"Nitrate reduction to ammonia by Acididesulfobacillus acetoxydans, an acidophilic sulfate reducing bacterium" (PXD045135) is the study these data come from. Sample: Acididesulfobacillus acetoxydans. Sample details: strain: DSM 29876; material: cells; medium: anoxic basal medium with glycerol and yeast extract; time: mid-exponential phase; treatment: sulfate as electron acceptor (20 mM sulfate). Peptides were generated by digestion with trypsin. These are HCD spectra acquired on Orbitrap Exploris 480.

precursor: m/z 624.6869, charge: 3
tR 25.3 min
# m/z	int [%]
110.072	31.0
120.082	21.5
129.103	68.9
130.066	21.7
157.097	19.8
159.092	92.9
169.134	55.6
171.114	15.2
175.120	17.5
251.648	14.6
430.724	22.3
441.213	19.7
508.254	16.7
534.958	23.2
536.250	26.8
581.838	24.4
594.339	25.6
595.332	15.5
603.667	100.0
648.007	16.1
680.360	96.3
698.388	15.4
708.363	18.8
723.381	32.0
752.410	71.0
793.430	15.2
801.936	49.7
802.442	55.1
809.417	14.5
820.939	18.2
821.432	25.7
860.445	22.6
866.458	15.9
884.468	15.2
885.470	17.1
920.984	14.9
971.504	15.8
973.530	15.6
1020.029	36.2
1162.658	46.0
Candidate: GVLPNTQPFSSSGLAIRK (0.60)
Assigned peaks: y11 (1162.658); y11^2+ (581.838); y15^2+ (801.936); y15^3+ (534.958); b2 (157.097); y15-NH3^2+ (793.430); a2 (129.103); Imm-F (120.082); y15^2+ M+1 (802.442)
Probable co-eluting peptide: LGTQGLQWPVPTAEHPGTKFLHEGKFSR/5 at m/z 624.53, with b2 (171.114); y1 (175.120); y5 (594.339); b7 (698.388); y6 (723.381); b8 (884.468)